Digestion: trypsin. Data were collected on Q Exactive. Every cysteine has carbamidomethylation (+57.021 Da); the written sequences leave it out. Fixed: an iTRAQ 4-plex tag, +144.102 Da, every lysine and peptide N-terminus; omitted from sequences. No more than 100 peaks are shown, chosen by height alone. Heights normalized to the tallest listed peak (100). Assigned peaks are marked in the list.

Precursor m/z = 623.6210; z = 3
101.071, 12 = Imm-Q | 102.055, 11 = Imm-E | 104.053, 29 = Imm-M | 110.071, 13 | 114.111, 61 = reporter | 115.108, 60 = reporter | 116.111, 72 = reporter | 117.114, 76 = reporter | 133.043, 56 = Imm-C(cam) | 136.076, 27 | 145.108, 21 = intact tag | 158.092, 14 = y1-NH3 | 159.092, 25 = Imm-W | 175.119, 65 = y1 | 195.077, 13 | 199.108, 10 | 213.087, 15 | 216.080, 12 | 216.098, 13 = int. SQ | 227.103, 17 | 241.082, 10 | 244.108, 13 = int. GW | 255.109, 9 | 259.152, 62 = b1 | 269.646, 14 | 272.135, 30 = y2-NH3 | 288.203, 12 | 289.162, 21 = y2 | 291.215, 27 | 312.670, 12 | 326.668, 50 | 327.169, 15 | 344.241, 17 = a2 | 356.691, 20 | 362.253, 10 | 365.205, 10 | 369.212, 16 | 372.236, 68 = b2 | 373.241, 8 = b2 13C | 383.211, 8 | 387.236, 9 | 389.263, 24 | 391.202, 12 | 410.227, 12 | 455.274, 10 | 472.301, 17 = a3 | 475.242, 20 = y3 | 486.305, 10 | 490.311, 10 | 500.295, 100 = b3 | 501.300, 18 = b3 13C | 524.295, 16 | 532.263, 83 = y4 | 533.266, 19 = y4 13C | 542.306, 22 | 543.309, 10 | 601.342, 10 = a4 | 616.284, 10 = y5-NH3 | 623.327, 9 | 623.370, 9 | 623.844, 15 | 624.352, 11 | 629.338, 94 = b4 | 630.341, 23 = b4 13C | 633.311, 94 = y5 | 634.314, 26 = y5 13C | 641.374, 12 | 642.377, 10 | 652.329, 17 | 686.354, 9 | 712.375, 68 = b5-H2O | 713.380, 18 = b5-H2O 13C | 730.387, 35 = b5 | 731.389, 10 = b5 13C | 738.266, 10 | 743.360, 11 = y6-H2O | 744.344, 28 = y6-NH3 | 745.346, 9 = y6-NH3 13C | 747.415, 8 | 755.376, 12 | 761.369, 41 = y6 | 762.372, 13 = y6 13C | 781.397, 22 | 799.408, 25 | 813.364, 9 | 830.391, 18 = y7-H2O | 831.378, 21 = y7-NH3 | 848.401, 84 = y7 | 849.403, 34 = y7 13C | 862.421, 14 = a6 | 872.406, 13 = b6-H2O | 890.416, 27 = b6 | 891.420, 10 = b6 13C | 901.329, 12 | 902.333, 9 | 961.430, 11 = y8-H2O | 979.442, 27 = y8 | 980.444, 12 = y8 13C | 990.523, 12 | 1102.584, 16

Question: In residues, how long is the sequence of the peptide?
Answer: The peptide is 14 residues long.

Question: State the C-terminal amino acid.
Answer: Arginine, written R.

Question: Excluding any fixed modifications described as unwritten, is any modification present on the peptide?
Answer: No, nothing to report.

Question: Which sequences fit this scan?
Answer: NIQETCMSQTGWNR (prob. 0.99)

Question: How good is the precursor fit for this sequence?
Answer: The m/z should be 623.6215 in theory, so the error is -0.8 ppm.

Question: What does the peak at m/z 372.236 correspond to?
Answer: What appears at m/z 372.236 is b2, namely the first 2 residues (NI), charge 1+.

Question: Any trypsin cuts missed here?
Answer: The peptide contains none.

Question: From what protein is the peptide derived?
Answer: Glucose-6-phosphate 1-dehydrogenase X (G6pdx, Q00612), residues 153 to 166.